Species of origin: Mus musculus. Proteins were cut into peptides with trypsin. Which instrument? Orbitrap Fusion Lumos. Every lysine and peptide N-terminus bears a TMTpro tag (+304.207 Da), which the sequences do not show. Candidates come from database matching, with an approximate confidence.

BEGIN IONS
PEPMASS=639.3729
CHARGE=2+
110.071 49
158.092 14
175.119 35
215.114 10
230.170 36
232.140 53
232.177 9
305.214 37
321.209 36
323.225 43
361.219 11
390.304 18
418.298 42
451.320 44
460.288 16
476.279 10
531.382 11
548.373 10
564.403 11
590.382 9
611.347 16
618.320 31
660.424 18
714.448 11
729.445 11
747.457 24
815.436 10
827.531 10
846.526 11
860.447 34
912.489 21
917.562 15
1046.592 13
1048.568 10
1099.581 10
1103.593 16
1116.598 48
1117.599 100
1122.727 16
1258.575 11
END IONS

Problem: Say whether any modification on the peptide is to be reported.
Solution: No, none to report.

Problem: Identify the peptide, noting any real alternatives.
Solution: ILESVAEGR (99%)

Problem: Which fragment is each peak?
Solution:
* 158.09 = y1-NH3
* 175.12 = y1
* 215.11 = y2-NH3
* 232.14 = y2
* 305.21 = tag ion
* 390.30 = a1
* 418.30 = b1
* 531.38 = b2
* 618.32 = y6
* 660.42 = b3
* 729.45 = b4-H2O
* 747.46 = b4
* 846.53 = b5
* 860.45 = y8
* 917.56 = b6

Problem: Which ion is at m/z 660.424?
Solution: At m/z 660.424: b3, corresponding to the first 3 residues (ILE), charge 1+.

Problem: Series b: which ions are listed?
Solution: b1, b2, b3, b4, b5 and b6.

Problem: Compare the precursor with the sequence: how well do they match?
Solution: Referenced to the computed m/z of 639.3729, the error is +0.1 ppm.

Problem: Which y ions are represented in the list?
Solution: y1, y2, y6 and y8.